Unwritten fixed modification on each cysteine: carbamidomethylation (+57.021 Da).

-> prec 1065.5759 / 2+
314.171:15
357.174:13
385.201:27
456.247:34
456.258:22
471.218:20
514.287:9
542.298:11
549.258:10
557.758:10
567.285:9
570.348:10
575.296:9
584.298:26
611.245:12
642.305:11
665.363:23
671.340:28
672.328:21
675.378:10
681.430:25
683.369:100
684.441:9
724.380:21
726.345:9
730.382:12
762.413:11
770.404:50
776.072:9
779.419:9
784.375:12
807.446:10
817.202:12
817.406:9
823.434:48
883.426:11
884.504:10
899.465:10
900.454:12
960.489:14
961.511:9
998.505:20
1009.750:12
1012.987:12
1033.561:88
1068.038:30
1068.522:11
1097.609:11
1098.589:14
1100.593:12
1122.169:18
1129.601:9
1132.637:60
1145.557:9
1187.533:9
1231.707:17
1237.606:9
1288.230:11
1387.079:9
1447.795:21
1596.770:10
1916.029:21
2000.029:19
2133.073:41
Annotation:
823.434,y8
1033.561,y10
1132.637,y11
1231.707,y12
1447.795,y14
724.380,y14 2+
1916.029,y19
385.201,b4
456.247,b5
584.298,b6
683.369,b7
770.404,b8
998.505,b10
567.285,b6-NH3
665.363,b7-H2O
Best match: DVLGAQVSEVVPLPEHGVSVV
Match confidence: near certain
Modified residues: none
Formula: C95H156N24O31
Precursor error: +0.2 ppm
Explained intensity: 47%
Bonds covered: 10 of 20
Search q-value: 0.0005
Organism: Mus musculus
Measured neutral mass: 2129.137 Da
Termini: one end was not made by the enzyme
Residues whose order the peaks leave open: D1-V2, L3-G4, P12-L13, P14-V21

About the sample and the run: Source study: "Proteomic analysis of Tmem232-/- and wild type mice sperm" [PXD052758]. organism=Mus musculus. Recorded for this sample: material: sperm from caudal epididymis; time: 8 weeks old; multiplexed genotypes: Tmem232 knockout and wild type. The protease used was trypsin. What were the spectra measured on? timsTOF Pro. Peaks come from MaxQuant's processed lists, in which most multiply charged fragments are given as 1+.